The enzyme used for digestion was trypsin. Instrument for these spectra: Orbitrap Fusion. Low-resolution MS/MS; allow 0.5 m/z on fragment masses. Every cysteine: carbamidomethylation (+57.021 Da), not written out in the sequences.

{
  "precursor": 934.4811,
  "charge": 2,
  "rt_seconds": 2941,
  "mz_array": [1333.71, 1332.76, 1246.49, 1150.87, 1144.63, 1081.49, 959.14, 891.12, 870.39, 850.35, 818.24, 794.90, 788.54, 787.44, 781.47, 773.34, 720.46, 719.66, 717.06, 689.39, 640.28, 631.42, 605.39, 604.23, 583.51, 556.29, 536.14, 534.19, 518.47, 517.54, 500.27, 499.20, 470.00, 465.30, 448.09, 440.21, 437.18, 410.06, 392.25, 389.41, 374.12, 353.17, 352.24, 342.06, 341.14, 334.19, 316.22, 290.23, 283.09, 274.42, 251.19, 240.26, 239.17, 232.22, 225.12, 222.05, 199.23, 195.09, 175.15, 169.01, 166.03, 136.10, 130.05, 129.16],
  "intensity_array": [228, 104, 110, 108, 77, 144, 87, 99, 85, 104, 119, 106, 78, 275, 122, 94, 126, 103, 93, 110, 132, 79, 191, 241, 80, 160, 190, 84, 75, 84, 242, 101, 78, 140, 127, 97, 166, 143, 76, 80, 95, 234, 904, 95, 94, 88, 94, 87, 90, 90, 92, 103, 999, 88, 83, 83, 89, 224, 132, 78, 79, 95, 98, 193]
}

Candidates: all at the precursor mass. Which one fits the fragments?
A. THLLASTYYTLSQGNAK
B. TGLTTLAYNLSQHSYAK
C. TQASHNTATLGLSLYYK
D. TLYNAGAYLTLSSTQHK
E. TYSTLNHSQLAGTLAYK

A

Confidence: 0.99
Ions assigned: b2+ at 239.17, b3+ at 352.24, y5-NH3+ at 500.27, y6+ at 604.23, b3+ 13C at 353.17, b12-H2O+ at 1333.71, y1-H2O+ at 129.16, b5+ at 536.14, a4+ at 437.18, b4+ at 465.30, y8+ at 818.24, b11-H2O+ at 1246.49, y12+ at 1332.76, y5-H2O+ at 499.20, Imm-Y at 136.10, b3-H2O+ at 334.19, y4+ at 389.41, y10+ at 1144.63